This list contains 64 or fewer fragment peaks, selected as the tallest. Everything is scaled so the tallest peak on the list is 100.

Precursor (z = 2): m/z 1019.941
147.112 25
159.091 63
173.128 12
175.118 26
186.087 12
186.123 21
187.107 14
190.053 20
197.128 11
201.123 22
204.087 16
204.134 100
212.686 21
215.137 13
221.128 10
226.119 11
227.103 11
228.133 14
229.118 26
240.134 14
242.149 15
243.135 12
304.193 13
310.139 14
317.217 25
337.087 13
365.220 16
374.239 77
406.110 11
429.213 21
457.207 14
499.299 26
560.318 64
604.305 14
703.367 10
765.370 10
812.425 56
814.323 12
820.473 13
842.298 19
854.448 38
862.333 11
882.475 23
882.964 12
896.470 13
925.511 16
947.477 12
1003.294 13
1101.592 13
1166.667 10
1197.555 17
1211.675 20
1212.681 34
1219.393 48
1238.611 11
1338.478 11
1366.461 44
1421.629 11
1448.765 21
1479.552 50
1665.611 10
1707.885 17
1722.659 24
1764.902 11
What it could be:
1. (pyro)-QPTFC(cm)SHC(cm)TDFIWGIGK	99%
Modified residues: cyclisation to pyroglutamate on the N-terminus, carboxymethylation on C5 and carboxymethylation on C8 | Molecular formula: C92H127N21O28S2 | Bond coverage: 10 of 16 | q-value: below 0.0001 | Observed mass: 2037.867 Da | Order not shown by the fragments: Q1-T3, C5-H7, C8-D10
Interpreted peaks: 147.112 [y1], 204.134 [y2], 317.217 [y3], 374.239 [y4], 560.318 [y5], 820.473 [y7], 1197.555 [y10], 310.139 [b3], 457.207 [b4], 1219.393 [b10], 1366.461 [b11], 1479.552 [b12], 1722.659 [b14], 186.123 [y2-18], 187.107 [y2-17], 429.213 [a4], 1338.478 [a11], 228.133 [int(GIG)], 159.091 [imm W]

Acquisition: The study's record names Callithrix jacchus and Mus musculus. Sample conditions: health: normal; time: adult; extract: postsynaptic density fraction. Digestion: trypsin. The instrument was Q Exactive HF-X, and the fragmentation method was HCD.